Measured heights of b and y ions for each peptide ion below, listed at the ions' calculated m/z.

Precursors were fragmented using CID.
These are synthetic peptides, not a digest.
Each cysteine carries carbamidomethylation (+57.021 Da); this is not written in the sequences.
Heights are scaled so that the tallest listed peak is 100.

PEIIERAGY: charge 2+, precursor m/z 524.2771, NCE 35
182.081	26	y1
227.103	65	b2
239.103	3	y2
310.140	3	y3
340.187	36	b3
354.687	6	y6^2
369.711	5	b6^2
405.229	5	b7^2
411.229	17	y7^2
433.740	35	b8^2
453.271	12	b4
466.241	22	y4
475.751	14	y8^2
582.313	6	b5
595.283	42	y5
708.367	76	y6
738.414	9	b6
809.452	3	b7
821.452	100	y7
866.473	37	b8
950.494	13	y8

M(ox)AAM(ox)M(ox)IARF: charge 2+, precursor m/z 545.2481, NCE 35
166.086	5	y1
219.080	14	b2
290.117	6	b3
322.187	32	y2
393.224	26	y3
400.693	3	y6^2
436.212	12	y7^2
437.152	4	b4
462.709	100	b8^2
471.730	18	y8^2
506.309	17	y4
584.188	5	b5
653.344	13	y5
697.272	18	b6
768.309	13	b7
800.379	22	y6
871.416	22	y7
924.410	3	b8
942.454	5	y8

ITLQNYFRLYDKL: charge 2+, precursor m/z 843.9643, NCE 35
260.197	15	y2
328.223	4	b3
375.224	13	y3
456.282	4	b4
477.774	6	y7^2
518.782	6	b8^2
538.287	13	y4
570.325	4	b5
575.324	6	b9^2
616.327	13	y9^2
651.371	13	y5
656.856	36	b10^2
680.356	30	y10^2
714.370	42	b11^2
733.388	26	b6
736.898	66	y11^2
778.417	57	b12^2
787.422	100	y12^2
807.472	98	y6
880.456	9	b7
954.541	28	y7
1036.557	38	b8
1117.604	17	y8
1149.641	23	b9
1231.647	34	y9
1312.705	74	b10
1359.706	15	y10
1427.732	79	b11
1472.790	4	y11

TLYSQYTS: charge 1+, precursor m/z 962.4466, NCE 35
370.161	2	y3
378.202	5	b3
465.234	3	b4
498.219	7	y4
585.251	14	y5
593.293	30	b5
748.315	26	y6
756.356	100	b6
857.404	65	b7